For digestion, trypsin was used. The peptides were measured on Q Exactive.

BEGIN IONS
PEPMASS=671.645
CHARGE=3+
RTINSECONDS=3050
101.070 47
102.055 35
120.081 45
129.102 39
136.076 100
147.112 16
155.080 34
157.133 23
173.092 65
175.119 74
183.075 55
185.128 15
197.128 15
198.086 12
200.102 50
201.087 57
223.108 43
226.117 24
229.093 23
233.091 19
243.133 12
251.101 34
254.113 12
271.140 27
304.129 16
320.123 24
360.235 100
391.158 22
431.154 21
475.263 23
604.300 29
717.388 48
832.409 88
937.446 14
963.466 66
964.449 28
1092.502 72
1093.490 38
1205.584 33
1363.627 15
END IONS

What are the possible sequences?
EAAQSYSAIEMDLEDGKR
Estimated confidence: 0.99
Close rivals: n/a

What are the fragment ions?
| m/z | ion |
|---|---|
| 101.070 | immonium Q |
| 102.055 | a1 |
| 136.076 | immonium Y |
| 157.133 | int. AI-CO |
| 173.092 | a2 |
| 175.119 | y1 |
| 183.075 | b2-H2O |
| 185.128 | int. AI |
| 200.102 | int. AQ |
| 201.087 | b2 |
| 223.108 | int. SY-CO |
| 233.091 | int. SY-H2O |
| 243.133 | int. IE |
| 251.101 | int. SY |
| 254.113 | b3-H2O |
| 271.140 | int. AAQ |
| 360.235 | y3 |
| 475.263 | y4 |
| 604.300 | y5 |
| 717.388 | y6 |
| 832.409 | y7 |
| 963.466 | y8 |
| 1092.502 | y9 |
| 1205.584 | y10 |
| 1363.627 | y12 |